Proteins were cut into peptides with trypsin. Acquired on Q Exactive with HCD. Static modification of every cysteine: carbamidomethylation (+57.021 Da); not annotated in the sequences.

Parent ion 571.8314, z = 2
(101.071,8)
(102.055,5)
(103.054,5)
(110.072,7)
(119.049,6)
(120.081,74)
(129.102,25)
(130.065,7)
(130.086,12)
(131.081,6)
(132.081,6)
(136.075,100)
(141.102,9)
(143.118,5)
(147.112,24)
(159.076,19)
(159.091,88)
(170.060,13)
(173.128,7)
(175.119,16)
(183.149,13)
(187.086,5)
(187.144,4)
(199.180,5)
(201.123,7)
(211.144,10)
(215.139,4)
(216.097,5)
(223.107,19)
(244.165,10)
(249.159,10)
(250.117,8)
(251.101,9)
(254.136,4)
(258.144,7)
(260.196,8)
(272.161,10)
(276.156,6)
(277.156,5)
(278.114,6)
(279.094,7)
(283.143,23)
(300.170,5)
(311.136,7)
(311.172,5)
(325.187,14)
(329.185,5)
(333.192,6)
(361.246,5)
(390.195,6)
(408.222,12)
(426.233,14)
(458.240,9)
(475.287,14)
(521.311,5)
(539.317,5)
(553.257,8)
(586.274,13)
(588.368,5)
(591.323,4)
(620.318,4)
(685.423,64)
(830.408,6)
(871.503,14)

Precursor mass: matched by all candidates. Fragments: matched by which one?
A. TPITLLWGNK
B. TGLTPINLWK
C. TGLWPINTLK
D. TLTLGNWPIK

C
The number of matched b and y ions is 2 for A, 6 for B, 11 for C and 5 for D.

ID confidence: confident
Annotated peaks: y1 (147.112); y2 (260.196); y3 (361.246); y4 (475.287); y5 (588.368); y6 (685.423); y7 (871.503); y9++ (521.311); b2 (159.076); b3 (272.161); b4 (458.240); y1-H2O (129.102); y1-NH3 (130.086); a2 (131.081); a3 (244.165); PIN internal (325.187); PINT internal (426.233); PINTL internal (539.317); Imm-W (159.091)